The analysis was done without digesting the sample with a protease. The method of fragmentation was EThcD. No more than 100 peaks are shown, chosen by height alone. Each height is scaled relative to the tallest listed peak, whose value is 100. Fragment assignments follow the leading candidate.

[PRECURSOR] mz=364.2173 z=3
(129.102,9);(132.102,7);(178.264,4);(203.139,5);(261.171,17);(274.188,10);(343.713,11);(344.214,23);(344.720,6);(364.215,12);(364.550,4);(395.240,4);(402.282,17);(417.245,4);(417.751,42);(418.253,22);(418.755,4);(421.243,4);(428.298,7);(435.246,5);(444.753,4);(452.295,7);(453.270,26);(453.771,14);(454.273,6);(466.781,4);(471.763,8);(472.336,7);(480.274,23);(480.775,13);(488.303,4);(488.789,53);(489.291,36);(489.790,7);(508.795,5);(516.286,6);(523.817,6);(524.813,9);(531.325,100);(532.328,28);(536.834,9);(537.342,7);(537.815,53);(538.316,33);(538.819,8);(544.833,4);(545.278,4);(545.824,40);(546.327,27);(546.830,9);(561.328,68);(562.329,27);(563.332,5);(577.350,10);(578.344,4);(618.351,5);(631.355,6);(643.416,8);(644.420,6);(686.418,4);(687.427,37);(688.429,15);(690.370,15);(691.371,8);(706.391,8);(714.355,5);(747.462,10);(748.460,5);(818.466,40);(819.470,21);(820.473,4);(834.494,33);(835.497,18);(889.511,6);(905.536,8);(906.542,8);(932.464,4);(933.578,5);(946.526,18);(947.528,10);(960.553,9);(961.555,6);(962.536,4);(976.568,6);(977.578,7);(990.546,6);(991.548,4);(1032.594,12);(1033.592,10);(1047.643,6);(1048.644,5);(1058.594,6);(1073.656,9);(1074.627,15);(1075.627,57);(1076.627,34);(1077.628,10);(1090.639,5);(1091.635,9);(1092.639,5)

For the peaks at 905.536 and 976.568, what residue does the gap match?
Subtraction gives 71.032, which matches the residue mass of alanine (A) (71.037).

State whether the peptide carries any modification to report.
No modifications to list.

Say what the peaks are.
132.102	y_1 +L
203.139	y_2 +A
421.243	y_4 +FA
577.350	y_5 +R
706.391	y_6 +E
834.494	y_7 +K
417.751	y_7++
962.536	y_8 +Q
561.328	z_5
690.370	z_6 +E
818.466	z_7 +K
946.526	z_8 +Q
444.753	b_7++
480.274	b_8++ +A
274.188	c_2 +KQ
402.282	c_3 +K
687.427	c_5 +ER
344.214	c_5++
905.536	c_7 +FA
453.270	c_7++
976.568	c_8 +A
488.789	c_8++
819.470	z_7+H
947.528	z_8+H
471.763	b_8-NH3++
686.418	c_5-H
364.215	precursor+++
545.824	precursor++
1090.639	precursor
364.550	precursor+++ isotope
418.253	y_7++ isotope
418.755	y_7++ 2nd isotope
453.771	c_7++ isotope
454.273	c_7++ 2nd isotope
480.775	b_8++ isotope
489.291	c_8++ isotope
489.790	c_8++ 2nd isotope
546.327	precursor++ isotope
546.830	precursor++ 2nd isotope
562.329	z_5 isotope
563.332	z_5 2nd isotope
688.429	c_5 isotope
691.371	z_6 isotope
820.473	z_7+H isotope
835.497	y_7 isotope
906.542	c_7 isotope
977.578	c_8 isotope

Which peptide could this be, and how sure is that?
1. KQKERFAAL | 0.99

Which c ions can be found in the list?
c2, c3, c5, c7 and c8.

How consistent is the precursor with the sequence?
The error is +0.5 ppm, given a calculated m/z of 364.2171.

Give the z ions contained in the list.
z5, z6, z7 and z8.

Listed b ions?
b7 and b8.